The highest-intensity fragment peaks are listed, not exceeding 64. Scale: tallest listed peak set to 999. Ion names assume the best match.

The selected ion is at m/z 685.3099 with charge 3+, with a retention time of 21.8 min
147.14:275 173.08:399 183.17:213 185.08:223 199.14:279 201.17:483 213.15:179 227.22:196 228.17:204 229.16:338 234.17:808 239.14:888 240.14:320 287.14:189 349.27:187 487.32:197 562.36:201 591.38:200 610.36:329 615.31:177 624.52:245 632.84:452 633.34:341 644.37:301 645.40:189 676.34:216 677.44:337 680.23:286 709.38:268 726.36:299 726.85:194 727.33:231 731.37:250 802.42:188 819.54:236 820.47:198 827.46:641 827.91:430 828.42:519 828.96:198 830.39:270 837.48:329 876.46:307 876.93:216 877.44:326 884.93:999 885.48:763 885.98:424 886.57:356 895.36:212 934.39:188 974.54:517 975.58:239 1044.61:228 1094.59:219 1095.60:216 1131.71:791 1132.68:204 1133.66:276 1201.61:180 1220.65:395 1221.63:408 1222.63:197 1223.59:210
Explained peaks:
- 147.14: y1 +K
- 234.17: y2 +S
- 349.27: y3 +D
- 610.36: y5 +NF
- 709.38: y6 +V
- 837.48: y7 +Q
- 974.54: y8 +H
- 1201.61: y10 +NI
- 726.36: y12++ +YS
- 827.46: y14++ +SD
- 884.93: y15++ +D
- 173.08: b2 +GD
- 975.58: y8 isotope
Potential peptides: {"GDIDSDYSNIHQVNFDSK": 0.99}
Formula: C87H128N24O34
Calculated mass: 2052.9025 Da
Mass error: +2.6 ppm
Matched intensity: 26%
Backbone bonds with an ion: 12 of 17
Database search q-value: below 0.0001
Protein match: Secreted periplasmic Zn-dependent protease (Nmar_1087, A9A4K5)
Residues whose order the peaks leave open: G1-D2, S5-D6, Y7-S8, N9-I10, N14-F15

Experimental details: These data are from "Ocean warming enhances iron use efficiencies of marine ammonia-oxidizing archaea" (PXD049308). The sample was prepared from Nitrosopumilus maritimus SCM1. Sample conditions: strain: SCM1; material: whole cells; medium: trace metal clean medium with 1 mM ammonia. Digest: trypsin. Which instrument? Orbitrap Fusion. Fragment masses are of low resolution, good to about 0.5 m/z.